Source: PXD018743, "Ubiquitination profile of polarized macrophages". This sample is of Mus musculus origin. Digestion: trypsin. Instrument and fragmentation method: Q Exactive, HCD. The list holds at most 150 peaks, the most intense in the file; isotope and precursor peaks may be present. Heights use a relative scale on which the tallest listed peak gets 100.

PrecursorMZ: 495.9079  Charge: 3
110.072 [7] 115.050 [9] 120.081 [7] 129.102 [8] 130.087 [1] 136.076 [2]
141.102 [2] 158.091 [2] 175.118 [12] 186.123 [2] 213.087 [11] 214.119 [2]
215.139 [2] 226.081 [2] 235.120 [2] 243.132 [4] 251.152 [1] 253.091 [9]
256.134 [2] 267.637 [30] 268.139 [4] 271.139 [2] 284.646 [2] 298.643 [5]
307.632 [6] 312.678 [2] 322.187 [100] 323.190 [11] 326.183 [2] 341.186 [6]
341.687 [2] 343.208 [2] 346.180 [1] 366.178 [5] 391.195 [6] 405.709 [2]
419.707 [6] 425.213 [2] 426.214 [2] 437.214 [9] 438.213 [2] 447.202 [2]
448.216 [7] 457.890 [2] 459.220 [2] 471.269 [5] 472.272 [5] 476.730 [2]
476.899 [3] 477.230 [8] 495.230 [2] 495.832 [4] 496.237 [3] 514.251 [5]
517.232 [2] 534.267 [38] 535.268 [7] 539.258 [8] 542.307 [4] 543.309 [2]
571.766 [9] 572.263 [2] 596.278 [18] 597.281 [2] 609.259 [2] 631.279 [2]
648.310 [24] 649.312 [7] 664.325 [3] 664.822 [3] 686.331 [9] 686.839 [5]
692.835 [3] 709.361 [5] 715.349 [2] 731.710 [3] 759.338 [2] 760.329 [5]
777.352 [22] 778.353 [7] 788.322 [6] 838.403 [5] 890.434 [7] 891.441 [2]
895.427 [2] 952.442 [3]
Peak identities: y1+ +R (175.118), y2+ +F (322.187), y3+ +D (437.214), y4+ +P (534.267), y4++ (267.637), y5+ +N (648.310), y6+ +E (777.352), y7+ +L (890.434), y8++ +H (514.251), y9++ +D (571.766), y10++ +K[+114.0429] (692.835), b3+ +TK[+114.0429]D (459.220), b4+ +H (596.278), b4++ (298.643), b5+ +L (709.361), b6+ +E (838.403), b6++ (419.707), b7+ +N (952.442), b7++ (476.730), y1-NH3+ (158.091), y5-NH3+ (631.279), y6-H2O+ (759.338), y6-NH3+ (760.329), b2-H2O+ (326.183), b5-H2O++ (346.180), int(PD) (213.087), int(LE-CO) (215.139), int(LE) (243.132), int(HL) (251.152), int(DH) (253.091), int(DHL) (366.178), int(K[+114.0429]DH) (495.230), immonium H (110.072), immonium F (120.081), y4++ isotope (268.139), y2+ isotope (323.190), y4+ isotope (535.268), y9++ isotope (572.263), b4+ isotope (597.281), y5+ isotope (649.312), y6+ isotope (778.353), y7+ isotope (891.441)
Candidate: TK[+114.0429]DHLENPDFR
Certainty: near certain
Competing matches: -
Error: +0.7 ppm | Share of listed intensity explained: 72% | Bond coverage: 10 of 10